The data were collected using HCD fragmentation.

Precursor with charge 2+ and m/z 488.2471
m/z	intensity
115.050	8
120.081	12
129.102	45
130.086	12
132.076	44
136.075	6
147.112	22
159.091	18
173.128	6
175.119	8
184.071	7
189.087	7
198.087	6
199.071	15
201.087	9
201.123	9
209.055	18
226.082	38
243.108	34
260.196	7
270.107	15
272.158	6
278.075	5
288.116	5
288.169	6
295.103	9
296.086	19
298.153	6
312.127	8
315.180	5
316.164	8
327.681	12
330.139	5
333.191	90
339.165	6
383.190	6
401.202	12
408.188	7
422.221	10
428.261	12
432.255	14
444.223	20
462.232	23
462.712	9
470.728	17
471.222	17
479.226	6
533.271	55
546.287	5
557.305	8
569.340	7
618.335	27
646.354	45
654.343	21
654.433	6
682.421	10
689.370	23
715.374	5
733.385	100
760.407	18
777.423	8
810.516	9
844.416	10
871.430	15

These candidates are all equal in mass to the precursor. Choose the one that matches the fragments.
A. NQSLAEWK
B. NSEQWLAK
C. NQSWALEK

NQSLAEWK, labeled A. Tally of matched b and y ions: 8 for A, 1 for B and 5 for C.

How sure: high, 99%
Assigned peaks: y1-18 at 129.102; y1-17 at 130.086; y1 at 147.112; immonium W at 159.091; SL-28 internal at 173.128; AE internal at 201.087; SL internal at 201.123; b2-17 at 226.082; b2 at 243.108; SLA internal at 272.158; b3-18 at 312.127; y2-18 at 315.180; y2-17 at 316.164; b3 at 330.139; y2 at 333.191; SLAE internal at 401.202; y7-18^2 at 422.221; y3-18 at 444.223; y3 at 462.232; y4 at 533.271; y5 at 646.354; y6-18 at 715.374; y6 at 733.385; y7-17 at 844.416